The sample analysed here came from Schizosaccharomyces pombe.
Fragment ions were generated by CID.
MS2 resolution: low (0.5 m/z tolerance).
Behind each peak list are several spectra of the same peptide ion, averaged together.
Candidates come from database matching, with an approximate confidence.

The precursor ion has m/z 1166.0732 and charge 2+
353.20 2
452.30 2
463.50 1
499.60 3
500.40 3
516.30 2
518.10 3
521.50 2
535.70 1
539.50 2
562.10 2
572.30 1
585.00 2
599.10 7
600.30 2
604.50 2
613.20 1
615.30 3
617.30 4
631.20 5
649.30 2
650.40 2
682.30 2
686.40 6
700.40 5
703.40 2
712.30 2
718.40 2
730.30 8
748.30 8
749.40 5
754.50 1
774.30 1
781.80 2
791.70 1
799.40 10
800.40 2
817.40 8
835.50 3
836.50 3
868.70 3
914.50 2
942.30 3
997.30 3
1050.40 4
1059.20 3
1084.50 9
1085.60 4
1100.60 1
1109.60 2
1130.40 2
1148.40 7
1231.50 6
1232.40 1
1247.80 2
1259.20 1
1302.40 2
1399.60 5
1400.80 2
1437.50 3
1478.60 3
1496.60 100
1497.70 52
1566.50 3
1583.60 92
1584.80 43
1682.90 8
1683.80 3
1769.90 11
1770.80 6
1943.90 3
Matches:
  VDSFLSVSPPAFSEYTSELQK [secure, 99%]
Calculated monoisotopic mass: 2330.1318 Da
Source protein: SNF1-like protein kinase ssp2 (ssp2, O74536)
Protein positions: 360-380
Species: Schizosaccharomyces pombe
Explained peaks: 631.20 b6-18 | 649.30 b6 | 700.40 y12^2+ | 730.30 b7-18 | 748.30 b7 | 749.40 b7 isotope | 817.40 b8-18 | 835.50 b8 | 997.30 y8 | 1059.20 y19^2+ | 1084.50 y9 | 1085.60 y9 isotope | 1231.50 y10 | 1232.40 y10 isotope | 1247.80 b12 | 1399.60 y12 | 1478.60 y13-18 | 1496.60 y13 | 1497.70 y13 isotope | 1583.60 y14 | 1682.90 y15 | 1683.80 y15 isotope | 1769.90 y16 | 1770.80 y16 isotope | 1943.90 b18